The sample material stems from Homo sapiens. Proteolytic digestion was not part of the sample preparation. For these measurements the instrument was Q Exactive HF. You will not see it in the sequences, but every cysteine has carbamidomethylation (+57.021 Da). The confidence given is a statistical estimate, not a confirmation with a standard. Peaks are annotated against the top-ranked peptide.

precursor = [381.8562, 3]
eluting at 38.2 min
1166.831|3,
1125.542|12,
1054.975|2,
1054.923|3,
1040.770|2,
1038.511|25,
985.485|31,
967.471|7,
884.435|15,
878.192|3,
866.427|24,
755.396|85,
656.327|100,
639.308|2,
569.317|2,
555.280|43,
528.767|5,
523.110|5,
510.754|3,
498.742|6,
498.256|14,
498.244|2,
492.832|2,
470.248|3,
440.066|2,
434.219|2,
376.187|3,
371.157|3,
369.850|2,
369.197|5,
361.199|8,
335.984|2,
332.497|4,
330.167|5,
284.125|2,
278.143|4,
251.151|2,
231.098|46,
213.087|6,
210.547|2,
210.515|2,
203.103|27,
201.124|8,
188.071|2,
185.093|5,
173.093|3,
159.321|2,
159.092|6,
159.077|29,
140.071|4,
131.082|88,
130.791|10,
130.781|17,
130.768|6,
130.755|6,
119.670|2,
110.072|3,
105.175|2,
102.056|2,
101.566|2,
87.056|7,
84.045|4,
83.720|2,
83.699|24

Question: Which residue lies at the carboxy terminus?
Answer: W, tryptophan.

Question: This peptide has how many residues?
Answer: 10 residues long.

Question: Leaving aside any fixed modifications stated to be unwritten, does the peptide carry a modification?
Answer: No.

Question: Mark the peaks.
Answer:
361.199: y2 +RW
498.256: y3 +H
555.280: y4 +G
278.143: y4++
656.327: y5 +T
755.396: y6 +V
884.435: y7 +E
985.485: y8 +T
528.767: y9++ +A
159.077: b2 +SA
369.197: y6-H2O++
866.427: y7-H2O
967.471: y8-H2O
1038.511: y9-H2O
371.157: b4-H2O
131.082: a2
173.093: AT internal
201.124: VT internal
203.103: TE-CO internal
213.087: TE-H2O internal
231.098: TE internal
330.167: TEV internal
84.045: Imm-E-H2O
102.056: Imm-E
110.072: Imm-H
159.092: Imm-W

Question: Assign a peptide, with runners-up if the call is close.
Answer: SATEVTGHRW - 99%

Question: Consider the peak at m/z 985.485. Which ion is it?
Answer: What appears at m/z 985.485 is y8, namely the last 8 residues (TEVTGHRW), charge 1+.

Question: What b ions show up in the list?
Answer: b2.

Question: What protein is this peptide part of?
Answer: Basigin (BSG, P35613), residues 162 to 171.